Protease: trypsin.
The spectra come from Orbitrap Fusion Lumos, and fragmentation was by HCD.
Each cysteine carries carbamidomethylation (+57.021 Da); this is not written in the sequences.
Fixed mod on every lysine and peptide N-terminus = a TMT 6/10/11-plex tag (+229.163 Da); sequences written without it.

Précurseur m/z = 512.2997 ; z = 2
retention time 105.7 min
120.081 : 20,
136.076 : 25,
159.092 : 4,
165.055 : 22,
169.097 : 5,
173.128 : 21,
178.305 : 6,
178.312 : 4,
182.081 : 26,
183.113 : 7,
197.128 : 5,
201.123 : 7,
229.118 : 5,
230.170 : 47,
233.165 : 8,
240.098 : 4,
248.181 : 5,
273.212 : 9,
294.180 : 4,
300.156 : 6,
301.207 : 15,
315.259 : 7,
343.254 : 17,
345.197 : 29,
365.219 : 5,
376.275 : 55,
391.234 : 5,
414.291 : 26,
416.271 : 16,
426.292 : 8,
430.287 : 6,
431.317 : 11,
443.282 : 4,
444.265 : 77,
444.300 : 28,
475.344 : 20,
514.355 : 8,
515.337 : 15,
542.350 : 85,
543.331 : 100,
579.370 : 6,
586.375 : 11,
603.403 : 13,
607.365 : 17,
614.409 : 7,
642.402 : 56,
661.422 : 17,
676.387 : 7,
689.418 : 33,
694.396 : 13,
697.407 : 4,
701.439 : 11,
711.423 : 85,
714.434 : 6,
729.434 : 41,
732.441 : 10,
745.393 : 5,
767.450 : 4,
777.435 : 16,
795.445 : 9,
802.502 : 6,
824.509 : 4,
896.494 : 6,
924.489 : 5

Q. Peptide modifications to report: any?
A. No modifications to list.

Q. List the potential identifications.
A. DVVVSLY - 0.99

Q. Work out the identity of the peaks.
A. 136.076 imm(Y), 173.128 internal SL-CO, 182.081 y1, 183.113 internal SL-H2O, 201.123 internal SL, 230.170 whole tag, 345.197 b1, 416.271 a2, 444.265 b2, 515.337 a3, 543.331 b3, 614.409 a4, 642.402 b4, 701.439 a5, 711.423 b5-H2O, 729.434 b5, 824.509 b6-H2O

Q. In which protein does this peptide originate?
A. Sulfotransferase 2B1 (Sult2b1, O35400), residues 148 to 154.